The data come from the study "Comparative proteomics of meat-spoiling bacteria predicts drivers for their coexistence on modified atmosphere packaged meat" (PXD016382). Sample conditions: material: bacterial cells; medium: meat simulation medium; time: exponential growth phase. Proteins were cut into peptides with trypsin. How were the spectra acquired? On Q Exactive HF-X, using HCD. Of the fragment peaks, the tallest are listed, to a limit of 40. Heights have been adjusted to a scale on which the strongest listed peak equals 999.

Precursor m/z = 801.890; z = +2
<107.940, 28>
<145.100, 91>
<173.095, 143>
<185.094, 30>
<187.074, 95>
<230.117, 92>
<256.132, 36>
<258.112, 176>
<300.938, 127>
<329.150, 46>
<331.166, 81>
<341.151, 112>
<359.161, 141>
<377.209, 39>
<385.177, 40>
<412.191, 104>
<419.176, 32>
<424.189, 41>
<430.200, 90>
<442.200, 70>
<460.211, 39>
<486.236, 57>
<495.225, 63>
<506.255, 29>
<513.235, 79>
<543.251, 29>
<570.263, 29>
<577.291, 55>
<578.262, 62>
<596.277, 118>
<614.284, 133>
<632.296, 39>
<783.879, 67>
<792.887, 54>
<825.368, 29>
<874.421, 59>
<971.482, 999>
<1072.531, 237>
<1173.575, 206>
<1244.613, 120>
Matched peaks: y3 = 377.209; y4 = 506.255; y5 = 577.291; y8 = 874.421; y9 = 971.482; y10 = 1072.531; y11 = 1173.575; y12 = 1244.613; b2 = 173.095; b3 = 230.117; b4 = 359.161; b5 = 430.200; b7 = 632.296; b4-H2O = 341.151; b5-H2O = 412.191; b6-H2O = 513.235; b7-H2O = 614.284; a2 = 145.100; a4 = 331.166; prec-H2O++ = 792.887; GE internal = 187.074; AGE internal = 258.112; AGEA internal = 329.150
Possible peptides:
#1 TAGEATTPAPEAETEK (prob. 99%)
Modifications: none; Calculated mass: 1601.7421 Da; Intensity explained: 78%; Bond coverage: 10 of 15; Precursor neutral mass: 1601.765 Da; Specificity: one end was not made by the enzyme; Stretches of unproven order: T1-A2, A9-E11, T14-K16